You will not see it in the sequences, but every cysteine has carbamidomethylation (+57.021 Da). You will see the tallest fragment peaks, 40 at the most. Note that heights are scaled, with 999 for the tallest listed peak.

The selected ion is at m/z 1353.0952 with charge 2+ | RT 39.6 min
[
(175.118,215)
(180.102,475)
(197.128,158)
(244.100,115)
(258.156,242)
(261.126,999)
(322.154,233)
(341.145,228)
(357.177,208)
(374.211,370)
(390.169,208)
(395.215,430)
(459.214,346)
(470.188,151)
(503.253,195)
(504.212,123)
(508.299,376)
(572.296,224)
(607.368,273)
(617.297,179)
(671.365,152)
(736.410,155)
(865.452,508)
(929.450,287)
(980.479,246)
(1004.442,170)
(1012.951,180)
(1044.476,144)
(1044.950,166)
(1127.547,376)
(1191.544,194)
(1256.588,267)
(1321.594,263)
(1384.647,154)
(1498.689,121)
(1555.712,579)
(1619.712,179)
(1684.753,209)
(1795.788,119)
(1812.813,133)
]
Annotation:
* 175.118 = y1
* 322.154 = y2
* 459.214 = y3
* 572.296 = y4
* 671.365 = y5
* 929.450 = y7
* 1044.476 = y8
* 1191.544 = y9
* 1619.712 = y13
* 1044.950 = y17 2+
* 261.126 = b2
* 374.211 = b3
* 503.253 = b4
* 617.297 = b5
* 258.156 = y2-CH4SO
* 395.215 = y3-CH4SO
* 508.299 = y4-CH4SO
* 607.368 = y5-CH4SO
* 736.410 = y6-CH4SO
* 865.452 = y7-CH4SO
* 980.479 = y8-CH4SO
* 1127.547 = y9-CH4SO
* 1256.588 = y10-CH4SO
* 1384.647 = y11-CH4SO
* 1498.689 = y12-CH4SO
* 1555.712 = y13-CH4SO
* 1684.753 = y14-CH4SO
* 1812.813 = y15-CH4SO
* 1012.951 = y17-CH4SO 2+
* 197.128 = b2-CH4SO
* 1321.594 = b12-CH4SO
* 341.145 = int(ENP)
* 357.177 = int(LEN)
* 390.169 = int(M(ox)LE)
* 470.188 = int(PDQE)
* 504.212 = int(M(ox)LEN)
Call: IM(ox)LENPDQEGNQEFDEEVLHM(ox)R
Probability: 0.99
Mods: oxidation on M2 and oxidation on M21 | Calculated mass: 2704.1745 Da | Error: +0.5 ppm | Explained intensity: 92% | Bond coverage: 13 of 21 | Protein: DNA-directed RNA polymerase subunit alpha (rpoA, A0A2G8I966) | Measured neutral mass: 2704.176 Da

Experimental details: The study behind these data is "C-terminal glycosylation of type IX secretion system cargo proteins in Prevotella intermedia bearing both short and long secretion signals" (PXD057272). Organism of origin: Prevotella intermedia ATCC 25611 = DSM 20706. Experimental condition: strain: ATCC 25611; medium: brain-heart infusion and tryptic soy broth with hemin, vitamin K and cysteine; time: 24 h growth. Proteolysis: trypsin. Tandem mass spectra were obtained on Orbitrap Fusion Lumos.